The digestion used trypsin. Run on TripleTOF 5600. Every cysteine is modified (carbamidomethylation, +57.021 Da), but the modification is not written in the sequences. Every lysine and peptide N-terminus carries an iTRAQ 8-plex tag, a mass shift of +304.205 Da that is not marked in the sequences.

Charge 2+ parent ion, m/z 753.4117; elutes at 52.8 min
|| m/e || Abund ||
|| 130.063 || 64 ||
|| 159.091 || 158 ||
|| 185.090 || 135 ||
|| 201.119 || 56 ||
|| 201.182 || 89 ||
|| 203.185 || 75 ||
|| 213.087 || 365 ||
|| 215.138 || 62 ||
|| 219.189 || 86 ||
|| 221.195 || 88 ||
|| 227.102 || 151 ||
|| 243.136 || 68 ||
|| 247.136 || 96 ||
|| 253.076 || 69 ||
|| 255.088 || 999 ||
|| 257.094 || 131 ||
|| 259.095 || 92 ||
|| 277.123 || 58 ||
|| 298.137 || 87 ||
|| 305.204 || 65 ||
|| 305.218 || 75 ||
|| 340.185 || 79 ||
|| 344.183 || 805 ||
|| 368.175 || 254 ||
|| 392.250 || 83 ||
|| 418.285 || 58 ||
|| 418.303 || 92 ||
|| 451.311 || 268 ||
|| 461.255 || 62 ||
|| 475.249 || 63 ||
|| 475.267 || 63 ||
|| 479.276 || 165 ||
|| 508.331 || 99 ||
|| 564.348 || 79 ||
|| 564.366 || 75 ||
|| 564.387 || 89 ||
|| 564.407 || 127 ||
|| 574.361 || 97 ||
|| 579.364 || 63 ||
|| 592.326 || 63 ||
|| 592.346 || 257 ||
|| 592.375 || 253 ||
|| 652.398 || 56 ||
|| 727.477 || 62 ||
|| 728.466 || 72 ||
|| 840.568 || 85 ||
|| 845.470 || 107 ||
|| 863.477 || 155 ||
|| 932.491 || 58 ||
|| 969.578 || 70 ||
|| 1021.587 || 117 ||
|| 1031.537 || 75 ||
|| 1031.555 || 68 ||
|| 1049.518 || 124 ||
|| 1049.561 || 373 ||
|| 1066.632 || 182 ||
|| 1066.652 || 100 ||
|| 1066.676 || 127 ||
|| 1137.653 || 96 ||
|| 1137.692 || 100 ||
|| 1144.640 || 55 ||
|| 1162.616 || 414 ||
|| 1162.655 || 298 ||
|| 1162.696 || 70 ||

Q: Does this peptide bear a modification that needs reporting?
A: Nope.

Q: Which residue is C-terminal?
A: L/I = leucine or isoleucine.

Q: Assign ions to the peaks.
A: 159.091 imm. W; 344.183 y3; 392.250 b1; 479.276 b2; 564.366 a3; 574.361 b3-H2O; 845.470 b6-H2O; 863.477 b6; 1031.555 b7-H2O; 1049.561 b7; 1144.640 b8-H2O; 1162.655 b8

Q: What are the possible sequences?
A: SSLPSSWIPDL (0.98)